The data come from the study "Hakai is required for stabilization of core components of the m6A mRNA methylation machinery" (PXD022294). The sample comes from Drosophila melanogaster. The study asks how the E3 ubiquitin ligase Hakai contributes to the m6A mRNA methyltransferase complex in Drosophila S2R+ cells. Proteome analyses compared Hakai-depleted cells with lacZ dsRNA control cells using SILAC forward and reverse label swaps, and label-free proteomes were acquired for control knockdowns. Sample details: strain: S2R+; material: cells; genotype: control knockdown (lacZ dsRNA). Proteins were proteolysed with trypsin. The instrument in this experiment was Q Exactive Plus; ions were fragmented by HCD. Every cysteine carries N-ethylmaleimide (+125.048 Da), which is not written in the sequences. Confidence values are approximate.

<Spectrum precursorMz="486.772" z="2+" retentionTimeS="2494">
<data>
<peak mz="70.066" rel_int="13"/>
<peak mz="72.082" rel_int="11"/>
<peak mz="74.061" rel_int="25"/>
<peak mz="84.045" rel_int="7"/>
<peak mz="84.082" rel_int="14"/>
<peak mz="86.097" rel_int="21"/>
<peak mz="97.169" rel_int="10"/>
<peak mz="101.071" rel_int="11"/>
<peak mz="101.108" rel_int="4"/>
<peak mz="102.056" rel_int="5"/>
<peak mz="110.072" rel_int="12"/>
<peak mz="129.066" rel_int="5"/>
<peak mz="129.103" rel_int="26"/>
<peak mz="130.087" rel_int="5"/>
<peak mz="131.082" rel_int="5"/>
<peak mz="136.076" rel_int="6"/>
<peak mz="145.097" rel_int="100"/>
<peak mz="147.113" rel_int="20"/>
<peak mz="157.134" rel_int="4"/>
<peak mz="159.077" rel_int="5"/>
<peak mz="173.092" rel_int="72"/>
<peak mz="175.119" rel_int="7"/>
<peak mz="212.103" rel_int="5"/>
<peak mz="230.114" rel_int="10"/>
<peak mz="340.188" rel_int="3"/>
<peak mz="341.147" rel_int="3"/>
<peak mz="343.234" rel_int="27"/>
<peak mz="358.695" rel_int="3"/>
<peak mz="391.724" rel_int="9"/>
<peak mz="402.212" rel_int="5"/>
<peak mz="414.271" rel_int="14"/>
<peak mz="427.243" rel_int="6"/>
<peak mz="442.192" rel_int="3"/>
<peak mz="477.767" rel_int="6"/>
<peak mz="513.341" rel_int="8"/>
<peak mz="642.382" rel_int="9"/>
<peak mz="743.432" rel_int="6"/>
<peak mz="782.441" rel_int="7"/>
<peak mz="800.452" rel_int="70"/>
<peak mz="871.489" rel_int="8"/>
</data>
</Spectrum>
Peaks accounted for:
y1 +K	147.11
y3 +PV	343.23
y4 +A	414.27
y5 +V	513.34
y6 +E	642.38
y7 +T	743.43
y8 +G	800.45
y9 +A	871.49
b2 +TA	173.09
b3 +G	230.11
y1-H2O	129.10
y1-NH3	130.09
y8-H2O	782.44
y8-H2O++	391.72
y9-H2O++	427.24
b3-H2O	212.10
b5-H2O	442.19
a1	74.06
a2	145.10
prec-H2O++	477.77
internal AG-CO	101.07
internal AG	129.07
internal GT-CO	131.08
internal GT	159.08
immonium P	70.07
immonium V	72.08
immonium E-H2O	84.05
immonium K-NH3	84.08
immonium K	101.11
immonium E	102.06
Ranking:
1. TAGTEVAPVK | very high, 99%
Mods: none; Cleavages seen: 8 of 9; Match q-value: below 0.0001; From protein: rRNA biogenesis protein RRP5 (Rrp5, Q9VC94); Location: 980-989; Precursor neutral mass: 971.529 Da